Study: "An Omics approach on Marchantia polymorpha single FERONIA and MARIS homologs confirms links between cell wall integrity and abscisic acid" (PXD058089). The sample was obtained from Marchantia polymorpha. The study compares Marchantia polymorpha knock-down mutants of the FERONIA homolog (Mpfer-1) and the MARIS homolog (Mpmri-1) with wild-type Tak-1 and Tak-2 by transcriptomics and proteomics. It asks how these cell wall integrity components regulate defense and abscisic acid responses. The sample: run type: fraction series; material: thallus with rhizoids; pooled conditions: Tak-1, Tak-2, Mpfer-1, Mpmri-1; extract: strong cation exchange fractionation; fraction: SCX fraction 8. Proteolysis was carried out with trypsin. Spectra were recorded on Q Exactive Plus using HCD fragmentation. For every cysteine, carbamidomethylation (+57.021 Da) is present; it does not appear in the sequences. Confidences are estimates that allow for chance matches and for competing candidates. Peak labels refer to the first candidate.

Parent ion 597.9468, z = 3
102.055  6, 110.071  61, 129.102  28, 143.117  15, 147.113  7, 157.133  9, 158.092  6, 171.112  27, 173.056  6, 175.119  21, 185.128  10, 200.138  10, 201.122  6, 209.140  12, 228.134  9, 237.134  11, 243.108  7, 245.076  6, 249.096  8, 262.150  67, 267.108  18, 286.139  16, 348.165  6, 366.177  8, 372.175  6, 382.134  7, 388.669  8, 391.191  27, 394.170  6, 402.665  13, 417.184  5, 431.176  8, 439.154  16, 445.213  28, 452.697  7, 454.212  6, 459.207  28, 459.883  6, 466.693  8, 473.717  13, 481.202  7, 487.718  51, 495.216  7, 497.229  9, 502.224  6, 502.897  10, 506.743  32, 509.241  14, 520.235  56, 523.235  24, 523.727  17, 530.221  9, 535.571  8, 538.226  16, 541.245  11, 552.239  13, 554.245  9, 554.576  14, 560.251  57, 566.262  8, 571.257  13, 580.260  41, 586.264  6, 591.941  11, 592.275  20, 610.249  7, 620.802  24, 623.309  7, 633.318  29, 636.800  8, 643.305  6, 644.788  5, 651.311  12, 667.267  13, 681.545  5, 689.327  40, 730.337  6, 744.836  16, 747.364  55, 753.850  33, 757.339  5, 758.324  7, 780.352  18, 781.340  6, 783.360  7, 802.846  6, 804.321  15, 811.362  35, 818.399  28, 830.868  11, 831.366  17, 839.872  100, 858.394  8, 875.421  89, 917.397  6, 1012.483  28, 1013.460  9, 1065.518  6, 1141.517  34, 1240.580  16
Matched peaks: 102.055: imm. E | 110.071: imm. H | 143.117: a2 | 158.092: y1-NH3 | 171.112: b2 | 173.056: GD internal | 175.119: y1 | 200.138: NL-CO internal | 209.140: HV-CO internal | 228.134: NL internal | 237.134: HV internal | 243.108: GAN internal | 245.076: DE internal | 249.096: EH-H2O internal | 262.150: y2 | 267.108: EH internal | 286.139: b3 | 348.165: EHV-H2O internal | 366.177: EHV internal | 372.175: LEE internal | 382.134: DEH internal | 391.191: y3 | 439.154: GDEH internal | 459.207: b8++ | 481.202: DEHV internal | 487.718: b9++ | 495.216: EHVE internal | 502.224: y4-H2O | 502.897: y13+++ | 506.743: y9++ | 520.235: y4 | 523.235: b10++ | 541.245: y14+++ | 552.239: b5 | 560.251: y15+++ | 571.257: y10++ | 580.260: b11++ | 591.941: prec-H2O+++ | 592.275: prec-NH3+++ | 620.802: y11++ | 623.309: a6 | 633.318: y5 | 636.800: b12++ | 651.311: b6 | 689.327: y12++ | 730.337: y6-NH3 | 744.836: y13-H2O++ | 747.364: y6 | 753.850: y13++ | 780.352: b7 | 802.846: y14-NH3++ | 811.362: y14++ | 818.399: y7 | 830.868: y15-H2O++ | 831.366: y15-NH3++ | 839.872: y15++ | 858.394: y8-NH3 | 875.421: y8 | 1012.483: y9 | 1141.517: y10 | 1240.580: y11
Rank 1: LGDEHVEHGANLEESR - secure
Molecular formula: C73H114N24O29 | Calculated mass: 1790.8184 Da | Precursor mass error: +0.1 ppm | Matched intensity: 79% | Bonds covered: 15 of 15 | Precursor neutral mass: 1790.819 Da | Stretches of unproven order: none